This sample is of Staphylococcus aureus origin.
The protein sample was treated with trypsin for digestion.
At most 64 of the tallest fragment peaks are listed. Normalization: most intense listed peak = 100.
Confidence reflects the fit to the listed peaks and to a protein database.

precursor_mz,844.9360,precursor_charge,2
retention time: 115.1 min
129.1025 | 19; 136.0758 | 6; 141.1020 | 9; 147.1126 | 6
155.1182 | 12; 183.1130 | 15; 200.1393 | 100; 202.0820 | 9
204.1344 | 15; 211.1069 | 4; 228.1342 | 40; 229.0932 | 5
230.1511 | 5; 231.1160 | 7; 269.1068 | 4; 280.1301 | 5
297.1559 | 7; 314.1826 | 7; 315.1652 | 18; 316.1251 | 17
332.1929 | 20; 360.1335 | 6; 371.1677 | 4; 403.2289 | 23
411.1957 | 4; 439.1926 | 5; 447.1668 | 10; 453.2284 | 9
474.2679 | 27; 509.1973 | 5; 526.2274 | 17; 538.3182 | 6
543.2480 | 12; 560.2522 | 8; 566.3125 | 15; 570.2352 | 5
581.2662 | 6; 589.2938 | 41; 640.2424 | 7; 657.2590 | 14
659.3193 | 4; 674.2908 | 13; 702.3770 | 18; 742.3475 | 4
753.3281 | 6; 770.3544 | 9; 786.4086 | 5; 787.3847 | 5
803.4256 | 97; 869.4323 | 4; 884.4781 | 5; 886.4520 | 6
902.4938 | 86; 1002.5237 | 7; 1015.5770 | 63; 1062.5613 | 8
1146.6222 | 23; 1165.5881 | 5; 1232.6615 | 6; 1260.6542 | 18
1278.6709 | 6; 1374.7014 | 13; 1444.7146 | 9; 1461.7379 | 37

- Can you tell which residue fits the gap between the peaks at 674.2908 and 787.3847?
  That is a gap of 113.0939, so it matches leucine or isoleucine (L/I) (residue mass 113.0841).

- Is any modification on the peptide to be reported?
  Nope.

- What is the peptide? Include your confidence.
    NISNNMLVTIDAAQGK (near certain, 99%)

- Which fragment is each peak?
  129.1025,y1-H2O
147.1126,y1
200.1393,a2
202.0820,int. SN
204.1344,y2
211.1069,b2-NH3
228.1342,b2
229.0932,int. NN
297.1559,b3-H2O
314.1826,y3-H2O
315.1652,b3
316.1251,int. SNN
332.1929,y3
360.1335,int. NNM
403.2289,y4
411.1957,b4-H2O
447.1668,int. SNNM
474.2679,y5
526.2274,b5-NH3
543.2480,b5
589.2938,y6
657.2590,b6-NH3
674.2908,b6
702.3770,y7
770.3544,b7-NH3
787.3847,b7
803.4256,y8
884.4781,y9-H2O
886.4520,b8
902.4938,y9
1015.5770,y10
1146.6222,y11
1260.6542,y12
1374.7014,y13
1444.7146,y14-NH3
1461.7379,y14

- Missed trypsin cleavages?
  There are none.

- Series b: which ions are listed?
  b2, b3, b5, b6, b7 and b8.

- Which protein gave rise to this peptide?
  Pyruvate kinase (pyk, Q99TG5), residues 561 to 576.